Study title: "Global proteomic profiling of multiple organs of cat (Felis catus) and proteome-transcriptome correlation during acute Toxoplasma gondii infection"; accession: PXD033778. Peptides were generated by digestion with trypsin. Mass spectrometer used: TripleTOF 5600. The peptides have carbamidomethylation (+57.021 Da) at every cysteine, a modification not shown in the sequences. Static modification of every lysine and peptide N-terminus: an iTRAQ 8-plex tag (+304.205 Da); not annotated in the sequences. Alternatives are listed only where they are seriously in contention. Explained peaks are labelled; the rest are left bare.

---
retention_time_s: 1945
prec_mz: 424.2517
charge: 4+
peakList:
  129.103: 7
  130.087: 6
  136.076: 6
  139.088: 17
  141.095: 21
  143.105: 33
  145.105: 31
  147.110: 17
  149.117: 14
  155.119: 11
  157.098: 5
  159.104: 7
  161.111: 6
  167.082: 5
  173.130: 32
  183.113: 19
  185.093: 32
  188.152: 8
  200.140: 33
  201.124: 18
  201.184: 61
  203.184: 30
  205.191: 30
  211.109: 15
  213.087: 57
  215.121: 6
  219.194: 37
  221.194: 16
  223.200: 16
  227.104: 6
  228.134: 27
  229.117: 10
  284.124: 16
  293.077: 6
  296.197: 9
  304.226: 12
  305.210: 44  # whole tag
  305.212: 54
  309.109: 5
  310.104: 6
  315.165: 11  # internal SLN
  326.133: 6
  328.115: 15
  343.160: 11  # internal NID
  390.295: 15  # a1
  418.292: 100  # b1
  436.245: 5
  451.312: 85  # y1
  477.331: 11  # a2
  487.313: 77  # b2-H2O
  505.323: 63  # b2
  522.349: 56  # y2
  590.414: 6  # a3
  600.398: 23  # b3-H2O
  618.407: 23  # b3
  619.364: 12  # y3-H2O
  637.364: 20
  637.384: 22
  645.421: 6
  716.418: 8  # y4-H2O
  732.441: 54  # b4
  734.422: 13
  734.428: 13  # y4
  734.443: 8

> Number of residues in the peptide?
10 amino acid residues.

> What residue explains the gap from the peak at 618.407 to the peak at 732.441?
The residue matching the gap of 114.034 is asparagine (N), residue mass 114.043.

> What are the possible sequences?
LSLNIDPDAK
Confidence: secure